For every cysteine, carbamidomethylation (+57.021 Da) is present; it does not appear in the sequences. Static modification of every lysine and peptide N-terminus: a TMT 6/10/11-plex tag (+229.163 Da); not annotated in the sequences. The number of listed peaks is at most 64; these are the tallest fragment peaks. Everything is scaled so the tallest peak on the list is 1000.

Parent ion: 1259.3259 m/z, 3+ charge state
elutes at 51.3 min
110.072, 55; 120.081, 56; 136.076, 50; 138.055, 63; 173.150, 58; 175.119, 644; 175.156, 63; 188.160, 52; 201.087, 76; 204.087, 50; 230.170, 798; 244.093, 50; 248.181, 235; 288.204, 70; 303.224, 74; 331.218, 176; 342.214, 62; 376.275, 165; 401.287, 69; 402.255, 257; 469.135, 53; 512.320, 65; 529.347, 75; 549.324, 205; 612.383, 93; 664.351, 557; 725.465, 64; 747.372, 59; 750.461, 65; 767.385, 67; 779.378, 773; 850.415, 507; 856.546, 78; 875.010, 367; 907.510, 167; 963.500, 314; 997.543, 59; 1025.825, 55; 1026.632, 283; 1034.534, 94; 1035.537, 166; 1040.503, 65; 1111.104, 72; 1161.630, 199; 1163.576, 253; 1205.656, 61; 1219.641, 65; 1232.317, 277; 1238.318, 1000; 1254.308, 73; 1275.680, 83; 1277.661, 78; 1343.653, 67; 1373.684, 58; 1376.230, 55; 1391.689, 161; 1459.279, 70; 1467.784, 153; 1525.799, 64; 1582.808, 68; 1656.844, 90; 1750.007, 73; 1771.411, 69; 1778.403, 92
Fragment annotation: 120.081 is Imm-F, 136.076 is Imm-Y, 175.119 is y1, 201.087 is AE internal, 230.170 is tag ion, 244.093 is NE internal, 288.204 is y2, 303.224 is a1, 331.218 is b1, 401.287 is y3, 402.255 is b2, 512.320 is y4-NH3, 529.347 is y4, 549.324 is b3, 612.383 is y5-CH4SO, 664.351 is b4, 725.465 is y6-CH4SO, 779.378 is b5, 850.415 is b6, 963.500 is b7, 1026.632 is y9-CH4SO, 1034.534 is b8, 1163.576 is b9, 1205.656 is y10, 1343.653 is b20++, 1373.684 is b11-H2O, 1391.689 is b11
Proposed peptide: TAFDDAIAELDTLNEDSYKDSTLIM(ox)QLLR
Certainty: high
PTMs: oxidation on M25; Error: +7.4 ppm; Explained intensity: 56%; Backbone bonds with an ion: 16 of 28; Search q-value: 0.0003; Source protein: 14-3-3 protein gamma (YWHAG, P61981); Location: 199-227; Protein's organism: Homo sapiens; Order not fixed by the main ion series: L10-D11, T12-K19, S21-M25

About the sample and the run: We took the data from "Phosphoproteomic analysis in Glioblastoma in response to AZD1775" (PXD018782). Organism of origin: Homo sapiens. Digested with trypsin. Fragmentation: HCD.